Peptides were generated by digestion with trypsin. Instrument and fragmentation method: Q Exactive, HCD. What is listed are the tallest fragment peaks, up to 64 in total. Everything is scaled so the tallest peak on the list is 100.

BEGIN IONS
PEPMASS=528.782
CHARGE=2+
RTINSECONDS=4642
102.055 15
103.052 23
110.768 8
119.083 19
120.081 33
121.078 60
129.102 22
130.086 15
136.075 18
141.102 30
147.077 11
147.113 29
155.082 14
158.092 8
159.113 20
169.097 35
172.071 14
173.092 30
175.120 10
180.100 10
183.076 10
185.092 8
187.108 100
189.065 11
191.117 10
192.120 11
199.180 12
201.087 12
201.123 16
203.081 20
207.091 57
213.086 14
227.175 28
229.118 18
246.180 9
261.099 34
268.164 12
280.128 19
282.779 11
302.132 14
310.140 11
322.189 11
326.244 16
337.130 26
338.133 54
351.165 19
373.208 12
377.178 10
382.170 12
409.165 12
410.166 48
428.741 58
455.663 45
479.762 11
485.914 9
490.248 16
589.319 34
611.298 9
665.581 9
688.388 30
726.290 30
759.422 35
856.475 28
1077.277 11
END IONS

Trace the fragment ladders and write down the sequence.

For the precursor at m/z 528.782 in charge state 2+, the neutral mass is 1055.549 Da.

Beginning at water plus a proton (19.018), read the y ions from the C-terminus:
y1 147.113: +128.095 = K
y2 246.180: +99.067 = V
y4 490.248: +244.068 = a gap (could be D + E, in either order)
y5 589.319: +99.071 = V
y6 688.388: +99.069 = V
y7 759.422: +71.034 = A
y8 856.475: +97.053 = P
From the final y ion to the full peptide (MH+): 200.08 = a gap (could be A + E, in either order)

Putting the steps together: <gap 200.08>PAVV<gap 244.068>VK. This is not a full sequence.

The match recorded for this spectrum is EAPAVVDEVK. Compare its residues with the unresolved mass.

EA accounts for the 200.08 gap (calc. 200.080).
DE accounts for the 244.068 gap (calc. 244.070).
Total: 1055.550 Da calculated, 1055.549 Da from the precursor.

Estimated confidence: 99%
Annotation: 147.11: y1; 246.18: y2; 490.25: y4; 589.32: y5; 688.39: y6; 759.42: y7; 856.48: y8; 428.74: y8++; 201.09: b2; 129.10: y1-H2O; 130.09: y1-NH3; 183.08: b2-H2O; 280.13: b3-H2O; 351.17: b4-H2O; 102.06: a1; 173.09: a2; 268.16: int PAV; 611.30: int PAVVDE